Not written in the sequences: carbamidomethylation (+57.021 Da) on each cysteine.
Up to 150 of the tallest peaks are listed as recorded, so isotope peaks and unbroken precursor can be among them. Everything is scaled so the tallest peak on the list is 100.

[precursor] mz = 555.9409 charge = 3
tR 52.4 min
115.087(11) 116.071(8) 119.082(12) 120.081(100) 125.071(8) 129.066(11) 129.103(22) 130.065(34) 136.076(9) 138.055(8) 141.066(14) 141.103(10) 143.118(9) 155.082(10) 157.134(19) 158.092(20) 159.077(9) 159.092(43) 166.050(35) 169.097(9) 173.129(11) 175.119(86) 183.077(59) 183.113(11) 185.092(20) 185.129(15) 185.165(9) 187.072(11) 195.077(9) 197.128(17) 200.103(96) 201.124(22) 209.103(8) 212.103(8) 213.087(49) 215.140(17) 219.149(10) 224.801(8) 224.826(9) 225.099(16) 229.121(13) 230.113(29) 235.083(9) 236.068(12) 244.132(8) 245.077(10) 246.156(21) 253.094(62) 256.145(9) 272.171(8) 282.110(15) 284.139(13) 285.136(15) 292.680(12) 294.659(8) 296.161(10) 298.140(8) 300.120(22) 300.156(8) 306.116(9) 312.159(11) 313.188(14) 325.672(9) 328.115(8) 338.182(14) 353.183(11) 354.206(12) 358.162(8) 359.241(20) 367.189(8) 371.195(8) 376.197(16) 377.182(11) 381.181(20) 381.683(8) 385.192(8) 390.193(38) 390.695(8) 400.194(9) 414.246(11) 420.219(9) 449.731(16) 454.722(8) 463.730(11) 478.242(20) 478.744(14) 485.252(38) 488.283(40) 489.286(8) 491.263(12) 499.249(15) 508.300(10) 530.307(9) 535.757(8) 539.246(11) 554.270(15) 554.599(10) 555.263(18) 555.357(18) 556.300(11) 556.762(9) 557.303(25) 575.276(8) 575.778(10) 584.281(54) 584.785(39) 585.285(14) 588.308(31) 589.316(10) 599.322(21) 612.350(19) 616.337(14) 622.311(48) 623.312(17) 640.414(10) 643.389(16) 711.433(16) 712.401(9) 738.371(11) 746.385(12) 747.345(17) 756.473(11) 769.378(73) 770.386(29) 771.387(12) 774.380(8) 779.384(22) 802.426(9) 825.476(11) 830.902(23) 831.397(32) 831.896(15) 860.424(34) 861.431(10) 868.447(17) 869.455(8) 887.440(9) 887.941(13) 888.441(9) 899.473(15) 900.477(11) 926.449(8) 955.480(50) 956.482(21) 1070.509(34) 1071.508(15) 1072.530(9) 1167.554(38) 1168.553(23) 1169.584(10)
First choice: AQLADPDSVFHFYR - very strong
Modifications: none; Chemical formula: C77H108N20O22; Theoretical neutral mass: 1664.7947 Da; Precursor mass error: +3.7 ppm; Explained intensity: 39%; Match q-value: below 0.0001; Neutral mass: 1664.801 Da; Order not fixed by the main ion series: A1-Q2, A4-D5
Fragment matches: 120.08 (Imm-F), 136.08 (Imm-Y), 158.09 (y1-NH3), 175.12 (y1), 183.08 (b2-NH3), 200.10 (b2), 282.11 (internal PDS-H2O), 296.16 (b3-NH3), 300.12 (internal PDS), 300.16 (internal LAD), 313.19 (b3), 328.12 (internal DPD), 338.18 (y2), 385.19 (y5++), 478.24 (y7++), 478.74 (y7++ M+1), 485.25 (y3), 499.25 (b5), 535.76 (y8++), 575.28 (y9-H2O++), 575.78 (y9-H2O++ M+1), 584.28 (y9++), 584.79 (y9++ M+1), 585.29 (y9++ M+2), 622.31 (y4), 623.31 (y4 M+1), 769.38 (y5), 770.39 (y5 M+1), 771.39 (y5 M+2), 868.45 (y6), 869.46 (y6 M+1), 955.48 (y7), 956.48 (y7 M+1), 1070.51 (y8), 1071.51 (y8 M+1), 1167.55 (y9), 1168.55 (y9 M+1)

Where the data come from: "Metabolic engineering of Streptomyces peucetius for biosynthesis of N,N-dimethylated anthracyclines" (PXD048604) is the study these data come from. Origin (species): Streptomyces peucetius subsp. caesius. Proteins were proteolysed with trypsin. MS2 spectra: HCD, acquired on Q Exactive HF.